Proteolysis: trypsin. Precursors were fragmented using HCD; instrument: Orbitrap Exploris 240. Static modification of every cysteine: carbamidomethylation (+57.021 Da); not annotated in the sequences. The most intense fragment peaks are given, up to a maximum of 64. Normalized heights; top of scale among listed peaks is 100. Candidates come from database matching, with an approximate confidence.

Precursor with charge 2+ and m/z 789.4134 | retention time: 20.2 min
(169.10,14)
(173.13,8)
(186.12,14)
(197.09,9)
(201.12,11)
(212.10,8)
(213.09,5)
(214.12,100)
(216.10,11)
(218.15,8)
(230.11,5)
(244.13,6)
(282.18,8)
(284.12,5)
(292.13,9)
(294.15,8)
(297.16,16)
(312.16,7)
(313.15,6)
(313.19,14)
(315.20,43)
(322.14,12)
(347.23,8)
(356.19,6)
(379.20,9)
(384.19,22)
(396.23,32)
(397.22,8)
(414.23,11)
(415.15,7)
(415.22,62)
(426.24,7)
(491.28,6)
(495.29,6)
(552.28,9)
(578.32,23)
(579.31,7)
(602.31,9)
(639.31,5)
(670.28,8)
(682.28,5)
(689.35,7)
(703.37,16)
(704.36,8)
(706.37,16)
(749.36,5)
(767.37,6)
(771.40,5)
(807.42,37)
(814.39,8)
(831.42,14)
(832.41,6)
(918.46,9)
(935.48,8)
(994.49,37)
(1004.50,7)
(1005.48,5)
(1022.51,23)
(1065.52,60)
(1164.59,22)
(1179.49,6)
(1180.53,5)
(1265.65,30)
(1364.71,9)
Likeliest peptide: VNVTVAYQTSAEPAK (prob. 99%)
Theoretical neutral mass: 1576.8097 Da
Error: +1.6 ppm
Intensity explained: 53%
Bond coverage: 10 of 14
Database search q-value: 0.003
Source protein: Taurine-binding periplasmic protein (tauA, Q47537)
Residues: 23-37
Observed mass: 1576.812 Da
Order not shown by the fragments: V1-N2, S10-E12, A14-K15
Assigned peaks: 169.10 internal PA, 186.12 a2, 197.09 b2-17, 201.12 y2-17, 212.10 internal QT-18, 214.12 b2, 218.15 y2, 230.11 internal QT, 292.13 internal YQ, 313.19 b3, 315.20 y3, 396.23 b4-18, 414.23 b4, 426.24 y4-18, 495.29 b5-18, 602.31 y6, 703.37 y7, 814.39 y8-17, 831.42 y8, 994.49 y9, 1065.52 y10, 1164.59 y11, 1265.65 y12, 1364.71 y13